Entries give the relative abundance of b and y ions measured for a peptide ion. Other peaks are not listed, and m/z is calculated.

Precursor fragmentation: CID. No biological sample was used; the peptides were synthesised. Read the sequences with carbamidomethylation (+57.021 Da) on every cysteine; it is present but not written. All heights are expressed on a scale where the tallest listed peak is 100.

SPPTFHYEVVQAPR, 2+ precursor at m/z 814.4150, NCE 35
(272.172, 6%) <y2+>
(343.209, 8%) <y3+>
(383.193, 3%) <b4+>
(415.695, 2%) <b7++>
(471.267, 9%) <y4+>
(529.751, 1%) <b9++>
(530.261, 7%) <b5+>
(549.788, 2%) <y9++>
(570.336, 18%) <y5+>
(579.285, 10%) <b10++>
(623.322, 7%) <y10++>
(667.320, 11%) <b6+>
(669.404, 14%) <y6+>
(673.846, 4%) <y11++>
(678.833, 5%) <b12++>
(722.373, 100%) <y12++>
(727.359, 2%) <b13++>
(770.899, 45%) <y13++>
(798.447, 24%) <y7+>
(830.383, 10%) <b7+>
(959.426, 7%) <b8+>
(961.510, 38%) <y8+>
(1058.494, 9%) <b9+>
(1098.569, 50%) <y9+>
(1157.563, 9%) <b10+>
(1245.637, 11%) <y10+>
(1285.621, 7%) <b11+>
(1346.685, 26%) <y11+>
(1356.658, 8%) <b12+>
(1443.738, 19%) <y12+>
(1453.711, 3%) <b13+>

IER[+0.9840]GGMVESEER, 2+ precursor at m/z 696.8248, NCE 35
(243.134, 18%) <b2+>
(304.162, 9%) <y2+>
(400.219, 12%) <b3+>
(433.204, 6%) <y3+>
(440.197, 3%) <y7++>
(457.241, 4%) <b4+>
(497.219, 5%) <y9++>
(514.262, 3%) <b5+>
(520.236, 32%) <y4+>
(545.248, 2%) <b10++>
(575.761, 82%) <y10++>
(609.769, 2%) <b11++>
(640.283, 9%) <y11++>
(645.302, 7%) <b6+>
(649.279, 50%) <y5+>
(744.371, 6%) <b7+>
(748.347, 36%) <y6+>
(873.413, 7%) <b8+>
(879.388, 13%) <y7+>
(936.409, 24%) <y8+>
(960.445, 2%) <b9+>
(993.431, 100%) <y9+>
(1089.488, 4%) <b10+>
(1150.516, 16%) <y10+>
(1218.531, 3%) <b11+>

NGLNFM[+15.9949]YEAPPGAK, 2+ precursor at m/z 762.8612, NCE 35
(275.171, 2%) <y3+>
(285.156, 10%) <b3+>
(372.224, 9%) <y4+>
(399.199, 3%) <b4+>
(469.277, 100%) <y5+>
(540.314, 29%) <y6+>
(546.267, 5%) <b5+>
(563.766, 2%) <y10++>
(620.787, 7%) <y11++>
(669.357, 14%) <y7+>
(677.329, 9%) <y12++>
(693.302, 5%) <b6+>
(705.840, 6%) <y13++>
(832.420, 22%) <y8+>
(856.366, 4%) <b7+>
(979.455, 24%) <y9+>
(985.408, 10%) <b8+>
(1056.446, 37%) <b9+>
(1126.524, 24%) <y10+>
(1153.498, 3%) <b10+>
(1240.567, 36%) <y11+>
(1378.610, 4%) <b13+>

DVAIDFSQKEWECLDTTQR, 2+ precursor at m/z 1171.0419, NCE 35
(399.224, 3%) <b4+>
(404.225, 6%) <y3+>
(505.273, 56%) <y4+>
(514.251, 3%) <b5+>
(620.300, 21%) <y5+>
(661.319, 7%) <b6+>
(724.838, 1%) <b12++>
(733.384, 20%) <y6+>
(748.351, 6%) <b7+>
(840.886, 5%) <y13++>
(876.410, 10%) <b8+>
(893.415, 70%) <y7+>
(914.420, 93%) <y14++>
(971.934, 32%) <y15++>
(1004.505, 13%) <b9+>
(1019.957, 4%) <b17++>
(1022.457, 53%) <y8+>
(1028.476, 29%) <y16++>
(1063.994, 38%) <y17++>
(1083.986, 1%) <b18++>
(1113.528, 80%) <y18++>
(1133.547, 37%) <b10+>
(1208.536, 97%) <y9+>
(1319.627, 32%) <b11+>
(1337.579, 100%) <y10+>
(1448.669, 24%) <b12+>
(1465.674, 51%) <y11+>
(1593.733, 15%) <y12+>
(1608.700, 3%) <b13+>
(1680.765, 32%) <y13+>
(1721.784, 8%) <b14+>
(1827.833, 9%) <y14+>
(1836.811, 37%) <b15+>
(1937.859, 3%) <b16+>
(1942.860, 20%) <y15+>

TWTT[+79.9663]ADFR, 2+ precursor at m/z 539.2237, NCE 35
(175.119, 6%) <y1+>
(288.134, 66%) <b2+>
(322.187, 79%) <y2+>
(345.136, 1%) <y5++>
(389.182, 7%) <b3+>
(395.660, 4%) <y6++>
(437.214, 43%) <y3+>
(488.700, 14%) <y7++>
(508.251, 21%) <y4+>
(641.233, 9%) <b5+>
(689.265, 12%) <y5+>
(756.260, 50%) <b6+>
(790.313, 100%) <y6+>
(903.328, 1%) <b7+>

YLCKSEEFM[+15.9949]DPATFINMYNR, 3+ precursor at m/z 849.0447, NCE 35
(277.155, 9%) <b2+>
(289.162, 9%) <y2+>
(391.181, 9%) <b6++>
(437.185, 12%) <b3+>
(452.225, 30%) <y3+>
(479.234, 6%) <y7++>
(529.758, 9%) <y8++>
(565.280, 24%) <b4+>
(583.266, 27%) <y4+>
(602.754, 15%) <b9++>
(613.803, 100%) <y10++>
(652.312, 6%) <b5+>
(660.268, 55%) <b10++>
(671.316, 27%) <y11++>
(697.309, 97%) <y5+>
(708.794, 6%) <b11++>
(744.834, 48%) <y12++>
(781.355, 27%) <b6+>
(794.837, 73%) <b13++>
(810.393, 91%) <y6+>
(818.368, 42%) <y13++>
(868.371, 33%) <b14++>
(910.398, 30%) <b7+>
(924.913, 67%) <b15++>
(947.411, 6%) <y15++>
(957.461, 70%) <y7+>
(981.934, 15%) <b16++>
(990.927, 6%) <y16++>
(1047.454, 18%) <b17++>
(1054.974, 9%) <y17++>
(1057.466, 15%) <b8+>
(1058.509, 58%) <y8+>
(1129.546, 33%) <y9+>
(1134.990, 21%) <y18++>
(1186.008, 6%) <b19++>
(1191.532, 3%) <y19++>
(1204.501, 15%) <b9+>
(1226.599, 30%) <y10+>
(1319.528, 48%) <b10+>
(1341.626, 21%) <y11+>
(1487.618, 6%) <b12+>
(1488.661, 3%) <y12+>
(1588.666, 3%) <b13+>

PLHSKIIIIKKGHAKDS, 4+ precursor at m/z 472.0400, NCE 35
(186.427, 2%) <y5+++>
(211.144, 4%) <b2+>
(226.143, 5%) <b6+++>
(279.138, 2%) <y5++>
(282.169, 4%) <b5++>
(290.831, 3%) <y8+++>
(307.648, 2%) <y6++>
(328.526, 1%) <y9+++>
(338.711, 8%) <b6++>
(339.227, 4%) <b9+++>
(348.203, 5%) <b3+>
(349.172, 3%) <y3+>
(366.221, 7%) <y10+++>
(371.696, 3%) <y7++>
(381.925, 11%) <b10+++>
(395.253, 9%) <b7++>
(403.915, 19%) <y11+++>
(420.209, 32%) <y4+>
(424.624, 6%) <b11+++>
(435.235, 8%) <b4+>
(435.743, 6%) <y8++>
(441.610, 20%) <y12+++>
(443.631, 10%) <b12+++>
(451.795, 12%) <b8++>
(484.308, 3%) <y13+++>
(489.317, 3%) <b13+++>
(492.285, 23%) <y9++>
(508.337, 2%) <b9++>
(513.319, 5%) <y14+++>
(548.827, 30%) <y10++>
(555.694, 7%) <b15+++>
(557.268, 3%) <y5+>
(559.005, 100%) <y15+++>
(563.330, 14%) <b5+>
(572.384, 4%) <b10++>
(594.037, 10%) <b16+++>
(596.700, 18%) <y16+++>
(605.369, 17%) <y11++>
(614.289, 12%) <y6+>
(636.432, 2%) <b11++>
(661.911, 13%) <y12++>
(664.942, 2%) <b12++>
(676.414, 4%) <b6+>
(725.959, 2%) <y13++>
(742.384, 4%) <y7+>
(769.475, 3%) <y14++>
(789.498, 2%) <b7+>
(870.479, 2%) <y8+>

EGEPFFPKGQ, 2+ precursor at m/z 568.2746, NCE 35
(204.098, 1%) <y2+>
(316.114, 29%) <b3+>
(332.193, 5%) <y3+>
(410.721, 83%) <y7++>
(413.167, 1%) <b4+>
(429.246, 100%) <y4+>
(466.729, 2%) <b8++>
(475.243, 11%) <y8++>
(495.240, 5%) <b9++>
(503.753, 7%) <y9++>
(560.235, 41%) <b5+>
(576.314, 28%) <y5+>
(707.304, 33%) <b6+>
(723.382, 11%) <y6+>
(804.356, 2%) <b7+>
(820.435, 66%) <y7+>
(989.473, 4%) <b9+>
(1006.499, 2%) <y9+>

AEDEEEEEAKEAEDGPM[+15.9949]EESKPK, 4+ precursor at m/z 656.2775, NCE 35
(201.087, 3%) <b2+>
(316.114, 1%) <b3+>
(432.710, 1%) <y7++>
(509.747, 11%) <y9++>
(567.261, 1%) <y10++>
(640.623, 4%) <y17+++>
(645.254, 2%) <b11++>
(683.637, 5%) <y18+++>
(726.651, 10%) <y19+++>
(731.822, 2%) <y13++>
(769.665, 13%) <y20+++>
(795.869, 2%) <y14++>
(802.808, 6%) <b14++>
(808.008, 100%) <y21+++>
(832.284, 1%) <b7+>
(851.022, 5%) <y22+++>

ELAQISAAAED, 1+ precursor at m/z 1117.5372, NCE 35
(442.230, 2%) <b4+>
(555.314, 8%) <b5+>
(563.231, 6%) <y6+>
(642.346, 6%) <b6+>
(676.315, 7%) <y7+>
(713.383, 19%) <b7+>
(784.420, 54%) <b8+>
(804.373, 5%) <y8+>
(855.457, 78%) <b9+>
(875.411, 4%) <y9+>
(984.500, 100%) <b10+>

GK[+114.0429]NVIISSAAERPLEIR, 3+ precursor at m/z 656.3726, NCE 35
(265.668, 1%) <y4++>
(288.203, 17%) <y2+>
(300.167, 11%) <b2+>
(392.245, 3%) <y6++>
(413.743, 2%) <b7++>
(414.210, 7%) <b3+>
(456.767, 2%) <y7++>
(492.777, 2%) <b9++>
(513.278, 14%) <b4+>
(527.804, 3%) <y9++>
(528.296, 1%) <b10++>
(571.320, 7%) <y10++>
(592.817, 2%) <b11++>
(614.836, 33%) <y11++>
(626.362, 11%) <b5+>
(627.382, 7%) <y5+>
(671.378, 39%) <y12++>
(719.394, 1%) <b13++>
(727.920, 80%) <y13++>
(739.446, 5%) <b6+>
(775.936, 1%) <b14++>
(777.454, 30%) <y14++>
(783.484, 4%) <y6+>
(826.478, 5%) <b7+>
(834.476, 100%) <y15++>
(840.457, 11%) <b15++>
(896.999, 1%) <b16++>
(1054.600, 2%) <y9+>
(1055.584, 2%) <b10+>

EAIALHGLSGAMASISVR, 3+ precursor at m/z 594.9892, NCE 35
(175.119, 2%) <y1+>
(201.087, 2%) <b2+>
(274.187, 15%) <y2+>
(281.171, 1%) <y5++>
(314.171, 1%) <b3+>
(316.690, 3%) <y6++>
(346.690, 2%) <b7++>
(361.219, 52%) <y3+>
(382.210, 14%) <y7++>
(385.208, 3%) <b4+>
(403.232, 2%) <b8++>
(417.729, 1%) <y8++>
(446.239, 5%) <y9++>
(474.303, 44%) <y4+>
(475.259, 11%) <b10++>
(489.755, 9%) <y10++>
(498.292, 2%) <b5+>
(510.777, 32%) <b11++>
(546.298, 6%) <y11++>
(561.336, 100%) <y5+>
(574.808, 2%) <y12++>
(576.298, 53%) <b12++>
(611.816, 38%) <b13++>
(632.373, 77%) <y6+>
(635.351, 2%) <b6+>
(643.338, 2%) <y13++>
(655.332, 30%) <b14++>
(692.373, 1%) <b7+>
(699.880, 5%) <y14++>
(711.874, 11%) <b15++>
(735.398, 15%) <y15++>
(755.390, 30%) <b16++>
(763.413, 32%) <y7+>
(791.940, 14%) <y16++>
(804.924, 1%) <b17++>
(805.457, 8%) <b8+>
(834.450, 3%) <y8+>
(891.472, 4%) <y9+>
(892.489, 4%) <b9+>
(949.510, 2%) <b10+>
(978.504, 3%) <y10+>
(1020.547, 17%) <b11+>
(1091.588, 1%) <y11+>
(1151.588, 2%) <b12+>

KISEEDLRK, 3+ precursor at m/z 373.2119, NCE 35
(147.113, 6%) <y1+>
(208.653, 83%) <y3++>
(242.186, 2%) <b2+>
(266.166, 40%) <y4++>
(303.214, 6%) <y2+>
(329.218, 2%) <b3+>
(330.687, 37%) <y5++>
(351.669, 3%) <b6++>
(395.209, 3%) <y6++>
(416.298, 10%) <y3+>
(438.725, 96%) <y7++>
(458.261, 10%) <b4+>
(486.261, 16%) <b8++>
(495.267, 100%) <y8++>
(531.325, 9%) <y4+>
(587.304, 5%) <b5+>
(660.367, 4%) <y5+>
(702.330, 11%) <b6+>
(789.410, 2%) <y6+>

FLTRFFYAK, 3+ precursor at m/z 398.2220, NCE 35
(261.160, 10%) <b2+>
(381.213, 3%) <y3+>
(416.229, 2%) <y6++>
(466.753, 100%) <y7++>
(523.777, 21%) <b8++>
(528.282, 1%) <y4+>